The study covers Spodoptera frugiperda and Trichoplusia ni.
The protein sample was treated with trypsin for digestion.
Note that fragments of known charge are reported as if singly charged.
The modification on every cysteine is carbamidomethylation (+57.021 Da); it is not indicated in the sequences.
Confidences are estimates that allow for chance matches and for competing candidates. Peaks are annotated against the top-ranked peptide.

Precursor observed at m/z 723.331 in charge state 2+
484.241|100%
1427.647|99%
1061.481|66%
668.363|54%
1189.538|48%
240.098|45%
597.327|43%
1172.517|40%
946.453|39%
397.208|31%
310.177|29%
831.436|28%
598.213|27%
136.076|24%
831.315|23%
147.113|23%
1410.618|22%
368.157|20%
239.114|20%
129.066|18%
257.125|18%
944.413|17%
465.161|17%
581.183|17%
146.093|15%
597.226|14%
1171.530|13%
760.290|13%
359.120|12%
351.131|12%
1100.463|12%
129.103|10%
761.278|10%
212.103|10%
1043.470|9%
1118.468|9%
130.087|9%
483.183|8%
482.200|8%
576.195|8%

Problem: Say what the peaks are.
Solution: y1 147.11 | y2 310.18 | y3 397.21 | y4 484.24 | y5 597.33 | y6 668.36 | y8 946.45 | y9 1061.48 | y10 1189.54 | b2 257.13 | y1-H2O 129.10 | y1-NH3 130.09 | y9-H2O 1043.47 | y10-H2O 1171.53 | y10-NH3 1172.52 | b2-H2O 239.11 | b2-NH3 240.10 | b3-NH3 368.16 | b4-H2O 482.20 | b4-NH3 483.18 | b5-H2O 597.23 | b5-NH3 598.21 | b6-H2O 760.29 | b6-NH3 761.28 | b8-H2O 944.41 | b10-H2O 1118.47 | QDD internal 359.12 | DDYA internal 465.16 | immonium Y 136.08

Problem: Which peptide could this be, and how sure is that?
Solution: QQQDDYAISSYK (prob. 99%)

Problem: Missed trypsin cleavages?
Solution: None present.

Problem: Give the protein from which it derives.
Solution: acetyl-CoA C-acetyltransferase (LOC118276445, A0A2H1V442, Spodoptera frugiperda), residues 203 to 214; number of other genes with the same peptide: 1.